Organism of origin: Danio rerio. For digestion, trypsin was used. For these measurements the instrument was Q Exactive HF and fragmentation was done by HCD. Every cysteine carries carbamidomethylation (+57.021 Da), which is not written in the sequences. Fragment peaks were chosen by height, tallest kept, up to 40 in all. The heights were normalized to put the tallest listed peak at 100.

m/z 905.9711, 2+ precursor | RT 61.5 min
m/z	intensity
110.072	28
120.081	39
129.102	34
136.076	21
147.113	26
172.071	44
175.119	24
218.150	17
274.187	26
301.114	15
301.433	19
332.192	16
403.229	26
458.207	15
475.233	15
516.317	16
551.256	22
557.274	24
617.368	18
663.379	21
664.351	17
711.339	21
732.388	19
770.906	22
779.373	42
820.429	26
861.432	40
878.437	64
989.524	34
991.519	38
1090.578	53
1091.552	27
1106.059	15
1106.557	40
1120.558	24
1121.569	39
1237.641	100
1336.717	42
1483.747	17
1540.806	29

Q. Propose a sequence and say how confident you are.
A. {"GNVGFVFTKEDLTEVR": "firm"}

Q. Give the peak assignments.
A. y(10) (1237.641); y(9) (1090.578); b(2) (172.071); y(11) (1336.717); y(7) (861.432); immonium F (120.081); y(8) (989.524); y(13) (1540.806); y(14)^2+ (820.429); y(2) (274.187); y(3) (403.229); b(6)-NH3 (557.274); y(1) (175.119); y(13)^2+ (770.906); y(6) (732.388); y(5) (617.368); b(5) (475.233); b(5)-NH3 (458.207)

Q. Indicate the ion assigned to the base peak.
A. What appears at m/z 1237.641 is y(10), namely the last 10 residues (FTKEDLTEVR), charge 1+.